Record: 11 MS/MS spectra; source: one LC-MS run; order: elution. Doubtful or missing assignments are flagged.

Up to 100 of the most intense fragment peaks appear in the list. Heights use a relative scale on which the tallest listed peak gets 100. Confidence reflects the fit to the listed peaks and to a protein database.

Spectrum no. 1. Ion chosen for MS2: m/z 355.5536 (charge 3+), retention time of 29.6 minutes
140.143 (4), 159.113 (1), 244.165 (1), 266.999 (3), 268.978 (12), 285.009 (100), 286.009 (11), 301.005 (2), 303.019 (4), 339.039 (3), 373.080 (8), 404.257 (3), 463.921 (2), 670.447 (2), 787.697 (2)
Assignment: ASVHIK(+72.02)LPK (0.35); another sequence or form (0.65)
Labelled peaks:
244.17: y2+
670.45: y5+
404.26: y6++

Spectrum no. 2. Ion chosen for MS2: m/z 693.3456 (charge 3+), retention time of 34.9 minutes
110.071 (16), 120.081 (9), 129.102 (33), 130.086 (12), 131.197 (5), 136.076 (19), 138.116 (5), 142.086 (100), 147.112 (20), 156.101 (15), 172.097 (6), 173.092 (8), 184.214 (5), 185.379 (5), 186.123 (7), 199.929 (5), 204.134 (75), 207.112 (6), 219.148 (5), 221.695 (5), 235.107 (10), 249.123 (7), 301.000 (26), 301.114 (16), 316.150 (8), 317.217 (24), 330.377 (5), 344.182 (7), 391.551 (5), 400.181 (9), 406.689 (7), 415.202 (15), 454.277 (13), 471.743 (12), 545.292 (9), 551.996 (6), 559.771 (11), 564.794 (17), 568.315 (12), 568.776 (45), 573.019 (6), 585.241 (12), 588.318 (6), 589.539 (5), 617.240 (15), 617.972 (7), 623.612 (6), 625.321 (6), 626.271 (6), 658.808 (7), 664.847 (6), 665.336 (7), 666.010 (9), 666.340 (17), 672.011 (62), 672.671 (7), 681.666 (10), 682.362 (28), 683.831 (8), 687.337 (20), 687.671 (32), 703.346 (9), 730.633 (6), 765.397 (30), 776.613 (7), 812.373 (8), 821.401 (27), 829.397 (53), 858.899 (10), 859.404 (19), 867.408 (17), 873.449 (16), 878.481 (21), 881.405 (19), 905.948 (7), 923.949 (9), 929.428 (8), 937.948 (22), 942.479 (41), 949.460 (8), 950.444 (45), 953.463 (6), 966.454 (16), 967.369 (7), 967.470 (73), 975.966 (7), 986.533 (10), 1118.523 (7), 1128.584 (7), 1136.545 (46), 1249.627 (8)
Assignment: ATDKTFEEK(+86.04)LM(+15.99)NNHLGK (0.90)
Calculated monoisotopic mass: 2077.0150 Da | Order taken from the database: A1-T2, D3-K9
Labelled peaks:
147.11: y1+
204.13: y2+
317.22: y3+
454.28: y4+
568.32: y5+
682.36: y6+
829.40: y7+
415.20: y7++
942.48: y8+
471.74: y8++
953.46: y15++
173.09: b2+
1136.55: b9+
568.78: b9++
1249.63: b10+
625.32: b10++
881.41: b14++
937.95: b15++
966.45: b16++
129.10: y1-H2O+
130.09: y1-NH3+
186.12: y2-H2O+
665.34: y6-NH3+
765.40: y7-CH4SO+
812.37: y7-NH3+
406.69: y7-NH3++
878.48: y8-CH4SO+
559.77: b9-H2O++
929.43: b15-NH3++
672.01: p-CH4SO+++
687.34: p-H2O+++
687.67: p-NH3+++
249.12: int(TF)
344.18: int(EK(+86.04))
110.07: imm H
120.08: imm F

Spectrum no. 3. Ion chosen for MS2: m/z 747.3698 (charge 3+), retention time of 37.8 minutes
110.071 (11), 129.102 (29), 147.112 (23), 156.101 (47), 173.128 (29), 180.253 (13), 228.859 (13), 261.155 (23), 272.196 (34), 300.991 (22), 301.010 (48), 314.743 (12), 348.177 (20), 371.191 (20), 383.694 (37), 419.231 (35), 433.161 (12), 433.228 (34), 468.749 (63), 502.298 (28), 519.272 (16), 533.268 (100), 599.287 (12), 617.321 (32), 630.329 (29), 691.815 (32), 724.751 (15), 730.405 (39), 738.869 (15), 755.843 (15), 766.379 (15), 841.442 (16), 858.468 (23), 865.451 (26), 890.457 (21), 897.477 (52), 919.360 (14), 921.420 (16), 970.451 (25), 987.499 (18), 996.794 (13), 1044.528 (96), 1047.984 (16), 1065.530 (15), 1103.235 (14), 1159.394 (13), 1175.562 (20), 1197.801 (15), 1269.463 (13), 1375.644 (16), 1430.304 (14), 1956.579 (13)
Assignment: K(+72.02)KHNDAVAEMGEQIDQLNK (0.45); KK(+72.02)HNDAVAEMGEQIDQLNK (0.40); another sequence or form (0.15)
Too few site-determining ions to place the modification firmly.
Labelled peaks (first sequence):
147.11: y1+
261.16: y2+
502.30: y4+
617.32: y5+
730.41: y6+
858.47: y7+
987.50: y8+
1044.53: y9+
1175.56: y10+
1375.64: y12+
348.18: b5++
766.38: b6+
383.69: b6++
865.45: b7+
433.23: b7++
468.75: b8++
1065.53: b9+
533.27: b9++
691.82: b12++
755.84: b13++
129.10: y1-H2O+
841.44: y7-NH3+
173.13: a1+
371.19: int(EQI)
110.07: imm H

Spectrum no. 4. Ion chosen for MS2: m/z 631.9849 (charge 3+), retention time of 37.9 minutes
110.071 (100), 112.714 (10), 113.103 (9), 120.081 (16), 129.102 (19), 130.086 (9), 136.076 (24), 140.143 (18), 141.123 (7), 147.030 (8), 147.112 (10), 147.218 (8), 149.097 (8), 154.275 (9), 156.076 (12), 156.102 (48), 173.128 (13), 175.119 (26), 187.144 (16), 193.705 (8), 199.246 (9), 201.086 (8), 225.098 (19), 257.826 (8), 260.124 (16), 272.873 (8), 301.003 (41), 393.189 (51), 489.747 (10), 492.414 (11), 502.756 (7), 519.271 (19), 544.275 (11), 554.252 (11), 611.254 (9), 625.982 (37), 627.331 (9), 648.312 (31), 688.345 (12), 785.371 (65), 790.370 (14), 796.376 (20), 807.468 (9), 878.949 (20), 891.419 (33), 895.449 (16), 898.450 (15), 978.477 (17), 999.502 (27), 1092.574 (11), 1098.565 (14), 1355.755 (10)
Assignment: HSEK(+72.02)LEVTIHEMNVR (0.90)
Calculated monoisotopic mass: 1892.9414 Da | Order taken from the database: E3-K4, L5-E6, M12-V14
Labelled peaks:
175.12: y1+
519.27: y4+
648.31: y5+
785.37: y6+
393.19: y6++
898.45: y7+
999.50: y8+
1098.57: y9+
878.95: y14++
225.10: b2+
554.25: b4+
796.38: b6+
895.45: b7+
688.35: b11++
489.75: b8-H2O++
625.98: p-H2O+++
110.07: imm H

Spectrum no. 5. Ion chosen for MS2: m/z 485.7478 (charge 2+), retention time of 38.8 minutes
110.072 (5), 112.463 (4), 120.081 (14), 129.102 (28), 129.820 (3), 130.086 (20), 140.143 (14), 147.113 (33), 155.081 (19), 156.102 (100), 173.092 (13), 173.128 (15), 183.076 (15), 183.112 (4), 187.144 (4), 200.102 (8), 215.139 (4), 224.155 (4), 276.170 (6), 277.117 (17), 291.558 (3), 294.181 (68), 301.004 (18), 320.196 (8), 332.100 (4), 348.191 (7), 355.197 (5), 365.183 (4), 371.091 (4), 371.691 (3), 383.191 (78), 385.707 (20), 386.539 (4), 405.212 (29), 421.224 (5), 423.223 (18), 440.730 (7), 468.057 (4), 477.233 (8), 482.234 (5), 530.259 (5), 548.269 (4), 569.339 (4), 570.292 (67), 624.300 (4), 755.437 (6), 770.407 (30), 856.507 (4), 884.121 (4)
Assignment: EAK(+72.02)FEFK (0.75); another sequence or form (0.25)
Labelled peaks:
147.11: y1+
294.18: y2+
423.22: y3+
570.29: y4+
770.41: y5+
385.71: y5++
421.22: y6++
548.27: b4+
129.10: y1-H2O+
130.09: y1-NH3+
276.17: y2-H2O+
405.21: y3-H2O+
183.08: b2-H2O+
383.19: b3-H2O+
530.26: b4-H2O+
173.09: a2+
477.23: p-NH3++
277.12: int(FE)
320.20: int(K(+72.02)F-CO)
348.19: int(K(+72.02)F)
624.30: int(K(+72.02)FEF)
120.08: imm F

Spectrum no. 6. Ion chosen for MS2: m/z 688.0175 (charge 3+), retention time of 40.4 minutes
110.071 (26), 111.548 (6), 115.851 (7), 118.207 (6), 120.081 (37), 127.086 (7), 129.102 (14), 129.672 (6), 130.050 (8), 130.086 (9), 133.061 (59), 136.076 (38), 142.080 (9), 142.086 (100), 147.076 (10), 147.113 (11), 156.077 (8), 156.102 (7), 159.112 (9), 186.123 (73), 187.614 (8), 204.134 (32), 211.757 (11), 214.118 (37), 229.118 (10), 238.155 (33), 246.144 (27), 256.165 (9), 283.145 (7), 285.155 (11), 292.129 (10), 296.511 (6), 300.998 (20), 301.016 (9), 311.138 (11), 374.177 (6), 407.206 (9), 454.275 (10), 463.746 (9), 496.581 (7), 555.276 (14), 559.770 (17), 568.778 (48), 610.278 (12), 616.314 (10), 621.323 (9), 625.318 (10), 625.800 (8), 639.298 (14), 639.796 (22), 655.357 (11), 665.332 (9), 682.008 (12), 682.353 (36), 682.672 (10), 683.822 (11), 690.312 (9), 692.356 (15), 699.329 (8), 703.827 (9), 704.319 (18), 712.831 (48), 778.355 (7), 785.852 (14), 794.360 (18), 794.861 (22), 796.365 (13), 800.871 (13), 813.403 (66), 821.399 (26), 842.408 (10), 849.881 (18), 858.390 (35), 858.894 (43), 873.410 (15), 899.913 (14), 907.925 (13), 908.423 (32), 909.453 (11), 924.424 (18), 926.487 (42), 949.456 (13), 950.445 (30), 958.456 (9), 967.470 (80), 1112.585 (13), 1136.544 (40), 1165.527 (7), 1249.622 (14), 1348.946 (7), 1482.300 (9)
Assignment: ATDKTFEEK(+86.04)LMNNHLGK (0.40); another sequence or form (0.60)
Labelled peaks:
147.11: y1+
204.13: y2+
159.11: y3++
454.28: y4+
813.40: y7+
407.21: y7++
926.49: y8+
463.75: y8++
1136.54: b9+
568.78: b9++
1249.62: b10+
625.32: b10++
873.41: b14++
958.46: b16++
129.10: y1-H2O+
130.09: y1-NH3+
186.12: y2-H2O+
665.33: y6-NH3+
909.45: y8-NH3+
559.77: b9-H2O++
616.31: b10-H2O++
949.46: b16-H2O++
682.01: p-H2O+++
110.07: imm H
120.08: imm F

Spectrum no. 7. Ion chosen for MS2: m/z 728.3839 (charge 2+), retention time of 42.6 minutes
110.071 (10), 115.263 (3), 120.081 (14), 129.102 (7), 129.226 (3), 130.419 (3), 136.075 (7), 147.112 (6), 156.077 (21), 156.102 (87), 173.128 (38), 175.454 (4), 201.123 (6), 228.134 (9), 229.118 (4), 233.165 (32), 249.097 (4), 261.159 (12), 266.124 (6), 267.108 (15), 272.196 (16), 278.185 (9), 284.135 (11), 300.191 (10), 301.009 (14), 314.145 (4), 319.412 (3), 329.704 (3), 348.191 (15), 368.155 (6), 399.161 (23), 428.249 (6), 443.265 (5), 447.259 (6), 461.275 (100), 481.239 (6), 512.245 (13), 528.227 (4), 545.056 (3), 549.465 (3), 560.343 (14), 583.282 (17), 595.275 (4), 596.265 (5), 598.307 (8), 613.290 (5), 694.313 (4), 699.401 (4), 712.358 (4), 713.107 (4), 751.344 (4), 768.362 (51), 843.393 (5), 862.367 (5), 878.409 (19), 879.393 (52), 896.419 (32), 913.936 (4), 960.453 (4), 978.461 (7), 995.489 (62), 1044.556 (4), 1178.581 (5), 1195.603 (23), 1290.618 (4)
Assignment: VTLFVEK(+86.04)YENK (0.25); another sequence or form (0.75)
Labelled peaks:
147.11: y1+
261.16: y2+
896.42: y6+
995.49: y7+
201.12: b2+
461.28: b4+
560.34: b5+
1195.60: b9+
598.31: b9++
129.10: y1-H2O+
878.41: y6-H2O+
879.39: y6-NH3+
978.46: y7-NH3+
443.27: b4-H2O+
1178.58: b9-NH3+
173.13: a2+
229.12: int(VE)
120.08: imm F
136.08: imm Y

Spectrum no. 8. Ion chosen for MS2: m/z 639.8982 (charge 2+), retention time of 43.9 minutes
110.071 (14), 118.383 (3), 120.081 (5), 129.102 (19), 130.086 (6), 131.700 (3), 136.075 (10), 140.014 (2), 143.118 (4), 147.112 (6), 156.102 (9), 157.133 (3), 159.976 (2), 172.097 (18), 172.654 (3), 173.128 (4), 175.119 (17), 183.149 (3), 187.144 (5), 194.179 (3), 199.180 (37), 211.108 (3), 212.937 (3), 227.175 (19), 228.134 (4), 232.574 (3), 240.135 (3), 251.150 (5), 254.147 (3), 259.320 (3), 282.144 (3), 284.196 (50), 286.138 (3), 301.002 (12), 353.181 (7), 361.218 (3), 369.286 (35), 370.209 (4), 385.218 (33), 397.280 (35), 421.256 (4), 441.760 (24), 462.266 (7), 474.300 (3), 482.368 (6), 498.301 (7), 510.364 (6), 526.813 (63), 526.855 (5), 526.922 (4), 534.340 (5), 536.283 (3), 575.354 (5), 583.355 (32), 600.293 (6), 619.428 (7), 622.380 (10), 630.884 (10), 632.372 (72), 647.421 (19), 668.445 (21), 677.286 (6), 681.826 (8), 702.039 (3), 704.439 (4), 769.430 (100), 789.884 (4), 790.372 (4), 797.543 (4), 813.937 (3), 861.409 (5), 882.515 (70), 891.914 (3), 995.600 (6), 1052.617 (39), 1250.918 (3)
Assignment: LLGIIHGLTK(+58.01)R (0.75); another sequence or form (0.25)
Labelled peaks:
175.12: y1+
361.22: y2+
462.27: y3+
575.35: y4+
632.37: y5+
769.43: y6+
385.22: y6++
882.52: y7+
441.76: y7++
995.60: y8+
498.30: y8++
1052.62: y9+
526.81: y9++
583.36: y10++
227.18: b2+
284.20: b3+
397.28: b4+
510.36: b5+
647.42: b6+
704.44: b7+
199.18: a2+
369.29: a4+
482.37: a5+
619.43: a6+
251.15: int(IH)
421.26: int(GIIH)
110.07: imm H

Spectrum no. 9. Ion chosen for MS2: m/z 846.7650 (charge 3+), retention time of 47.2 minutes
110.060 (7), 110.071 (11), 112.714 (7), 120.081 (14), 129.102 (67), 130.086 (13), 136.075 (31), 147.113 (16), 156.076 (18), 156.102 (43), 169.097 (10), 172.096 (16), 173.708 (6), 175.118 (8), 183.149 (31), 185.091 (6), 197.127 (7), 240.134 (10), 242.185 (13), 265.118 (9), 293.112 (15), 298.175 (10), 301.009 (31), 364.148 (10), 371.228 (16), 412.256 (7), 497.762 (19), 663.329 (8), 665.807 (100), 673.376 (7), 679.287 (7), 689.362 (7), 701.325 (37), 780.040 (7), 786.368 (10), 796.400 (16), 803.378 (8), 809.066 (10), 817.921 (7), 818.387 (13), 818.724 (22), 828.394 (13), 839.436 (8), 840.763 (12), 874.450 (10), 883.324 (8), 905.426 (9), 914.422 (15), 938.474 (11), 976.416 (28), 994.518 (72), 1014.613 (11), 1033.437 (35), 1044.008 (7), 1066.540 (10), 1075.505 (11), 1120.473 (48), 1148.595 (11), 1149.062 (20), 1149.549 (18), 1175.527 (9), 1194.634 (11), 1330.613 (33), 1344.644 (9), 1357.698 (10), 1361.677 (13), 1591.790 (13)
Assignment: LKEYEQGVYAYK(+72.02)PHIEELEK (0.90)
Calculated monoisotopic mass: 2537.2690 Da | Order taken from the database: Y4-E5, G7-V8, Y9-A10, P13-E19
Labelled peaks:
147.11: y1+
994.52: y8+
497.76: y8++
1194.63: y9+
1357.70: y10+
1591.79: y12+
796.40: y12++
874.45: y14++
938.47: y15++
1149.06: y18++
809.07: y19+++
242.19: b2+
371.23: b3+
663.33: b5+
1344.64: b11+
129.10: y1-H2O+
130.09: y1-NH3+
840.76: p-H2O+++
110.07: imm H
136.08: imm Y

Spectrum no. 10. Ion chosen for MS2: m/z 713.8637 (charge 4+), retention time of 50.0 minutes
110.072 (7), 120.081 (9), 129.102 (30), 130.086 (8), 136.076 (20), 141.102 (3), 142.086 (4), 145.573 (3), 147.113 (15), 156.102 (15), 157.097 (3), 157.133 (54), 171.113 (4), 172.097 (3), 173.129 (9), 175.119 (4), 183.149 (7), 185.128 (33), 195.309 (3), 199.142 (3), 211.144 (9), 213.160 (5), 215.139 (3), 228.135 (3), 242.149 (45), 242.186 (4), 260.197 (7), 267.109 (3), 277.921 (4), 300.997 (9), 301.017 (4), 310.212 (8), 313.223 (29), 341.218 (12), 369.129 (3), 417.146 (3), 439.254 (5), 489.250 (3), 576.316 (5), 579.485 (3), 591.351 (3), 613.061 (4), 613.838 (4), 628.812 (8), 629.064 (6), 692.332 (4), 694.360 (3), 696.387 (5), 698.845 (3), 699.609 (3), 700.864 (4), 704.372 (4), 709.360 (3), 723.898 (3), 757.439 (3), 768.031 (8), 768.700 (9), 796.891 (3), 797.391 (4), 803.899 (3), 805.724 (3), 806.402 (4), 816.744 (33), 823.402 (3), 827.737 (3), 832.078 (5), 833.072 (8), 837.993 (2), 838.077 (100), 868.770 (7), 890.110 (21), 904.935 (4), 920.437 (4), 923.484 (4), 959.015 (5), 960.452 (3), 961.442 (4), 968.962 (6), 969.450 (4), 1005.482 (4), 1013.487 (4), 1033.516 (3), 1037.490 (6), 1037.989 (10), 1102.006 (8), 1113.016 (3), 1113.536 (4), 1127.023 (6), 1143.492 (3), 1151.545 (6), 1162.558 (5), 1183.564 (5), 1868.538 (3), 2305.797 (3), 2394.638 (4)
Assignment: ALGVPLVEHQTDLMK(+58.01)GEHM(+15.99)TPAYLK (0.70); another sequence or form (0.30)
Labelled peaks:
147.11: y1+
260.20: y2+
591.35: y5+
1162.56: y10+
796.89: y13++
904.94: y15++
968.96: y16++
1037.49: y17++
1102.01: y18++
1151.55: y19++
768.03: y19+++
805.72: y20+++
838.08: y21+++
890.11: y23+++
185.13: b2+
242.15: b3+
341.22: b4+
129.10: y1-H2O+
130.09: y1-NH3+
242.19: y2-H2O+
960.45: y16-NH3++
157.13: a2+
313.22: a4+
709.36: p-H2O++++
157.10: int(GV)
171.11: int(LG)
183.15: int(PL-CO)
211.14: int(PL)
213.16: int(LV)
267.11: int(EH)
310.21: int(VPL)
439.25: int(PLVE)
576.32: int(PLVEH)
704.37: int(PLVEHQ)
110.07: imm H
136.08: imm Y
797.39: y13++ 13C
1037.99: y17++ 13C

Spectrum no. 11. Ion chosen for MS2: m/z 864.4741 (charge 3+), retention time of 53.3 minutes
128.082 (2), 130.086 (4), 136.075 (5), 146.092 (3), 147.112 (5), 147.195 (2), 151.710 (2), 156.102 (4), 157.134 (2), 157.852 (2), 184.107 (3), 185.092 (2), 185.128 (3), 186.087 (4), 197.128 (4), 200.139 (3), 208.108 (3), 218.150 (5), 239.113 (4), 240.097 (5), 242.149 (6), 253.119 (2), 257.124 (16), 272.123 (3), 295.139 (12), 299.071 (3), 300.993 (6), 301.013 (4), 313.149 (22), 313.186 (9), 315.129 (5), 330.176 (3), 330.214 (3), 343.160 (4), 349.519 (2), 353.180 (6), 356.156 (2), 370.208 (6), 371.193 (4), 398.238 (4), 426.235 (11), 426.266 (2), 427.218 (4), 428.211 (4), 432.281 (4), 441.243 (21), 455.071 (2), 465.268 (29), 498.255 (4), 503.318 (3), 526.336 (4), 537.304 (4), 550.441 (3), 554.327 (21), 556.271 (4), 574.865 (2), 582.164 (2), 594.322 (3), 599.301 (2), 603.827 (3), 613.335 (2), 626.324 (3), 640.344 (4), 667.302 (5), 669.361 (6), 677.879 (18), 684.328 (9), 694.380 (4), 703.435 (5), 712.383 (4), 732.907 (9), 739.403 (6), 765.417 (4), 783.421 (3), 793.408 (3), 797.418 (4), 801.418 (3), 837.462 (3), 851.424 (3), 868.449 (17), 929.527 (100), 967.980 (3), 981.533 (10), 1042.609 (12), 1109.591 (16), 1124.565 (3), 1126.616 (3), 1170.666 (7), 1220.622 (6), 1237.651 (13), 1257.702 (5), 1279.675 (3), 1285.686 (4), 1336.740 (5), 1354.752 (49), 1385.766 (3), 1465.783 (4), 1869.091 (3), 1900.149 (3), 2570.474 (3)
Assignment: IAQQIGQELQQPSQIPEK(+72.02)ATLAK (0.90)
Calculated monoisotopic mass: 2590.3966 Da | Order taken from the database: I1-A2, G6-Q7, P16-E17, T20-L21
Labelled peaks:
147.11: y1+
218.15: y2+
432.28: y4+
503.32: y5+
703.44: y6+
929.53: y8+
465.27: y8++
1042.61: y9+
1170.67: y10+
1257.70: y11+
1354.75: y12+
677.88: y12++
185.13: b2+
313.19: b3+
441.24: b4+
554.33: b5+
739.40: b7+
868.45: b8+
981.53: b9+
1109.59: b10+
1237.65: b11+
130.09: y1-NH3+
200.14: y2-H2O+
1336.74: y12-H2O+
669.36: y12-NH3++
1465.78: y13-NH3+
732.91: y13-H2O++
797.42: y14-NH3++
537.30: b5-NH3+
594.32: b6-NH3+
851.42: b8-NH3+
1220.62: b11-NH3+
157.13: a2+
526.34: a5+
185.09: int(PS)
186.09: int(GQ)
242.15: int(QI)
257.12: int(QQ)
295.14: int(QPS-H2O)
313.15: int(QPS)
315.13: int(GQE)
353.18: int(QEL-H2O)
370.21: int(QQI)
371.19: int(QEL)
426.24: int(PSQI)
427.22: int(PEK(+72.02))
428.21: int(IGQE)
498.26: int(PEK(+72.02)A)
599.30: int(PEK(+72.02)AT)
712.38: int(PEK(+72.02)ATL)

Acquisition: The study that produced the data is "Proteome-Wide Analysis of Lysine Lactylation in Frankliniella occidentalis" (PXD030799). organism=Frankliniella sp. BIOUG14947-G11. The digestion used trypsin. The measurements used Q Exactive HF as the mass spectrometer and HCD for fragmentation.